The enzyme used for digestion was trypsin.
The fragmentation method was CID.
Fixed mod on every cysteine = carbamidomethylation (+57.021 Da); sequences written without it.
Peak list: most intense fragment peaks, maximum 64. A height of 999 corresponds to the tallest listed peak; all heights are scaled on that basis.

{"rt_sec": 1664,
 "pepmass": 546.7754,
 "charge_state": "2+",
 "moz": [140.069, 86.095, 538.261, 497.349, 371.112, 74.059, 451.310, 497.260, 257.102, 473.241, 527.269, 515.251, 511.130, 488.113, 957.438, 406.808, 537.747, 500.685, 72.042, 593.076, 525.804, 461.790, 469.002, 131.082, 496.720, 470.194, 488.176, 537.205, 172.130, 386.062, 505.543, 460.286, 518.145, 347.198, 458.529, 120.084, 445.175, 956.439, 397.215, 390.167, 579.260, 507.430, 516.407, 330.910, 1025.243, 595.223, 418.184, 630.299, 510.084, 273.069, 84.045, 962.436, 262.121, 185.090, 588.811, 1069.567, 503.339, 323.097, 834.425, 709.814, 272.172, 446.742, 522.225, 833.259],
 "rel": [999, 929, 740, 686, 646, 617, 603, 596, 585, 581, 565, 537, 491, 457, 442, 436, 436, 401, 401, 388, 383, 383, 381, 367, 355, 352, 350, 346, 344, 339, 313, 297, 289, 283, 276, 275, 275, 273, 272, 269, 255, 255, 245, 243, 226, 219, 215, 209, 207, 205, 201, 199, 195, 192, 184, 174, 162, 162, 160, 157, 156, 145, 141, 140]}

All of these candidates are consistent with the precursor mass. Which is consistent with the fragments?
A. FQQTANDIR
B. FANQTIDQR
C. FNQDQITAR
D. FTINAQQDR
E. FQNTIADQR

C.

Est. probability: 0.95
What each peak is: imm T = 74.059, imm Q-NH3 = 84.045, imm L/I = 86.095, imm F = 120.084, b2 = 262.121, y3 = 347.198, y4 = 460.286, y8++ = 473.241, b4-NH3 = 488.176, precursor-NH3++ = 538.261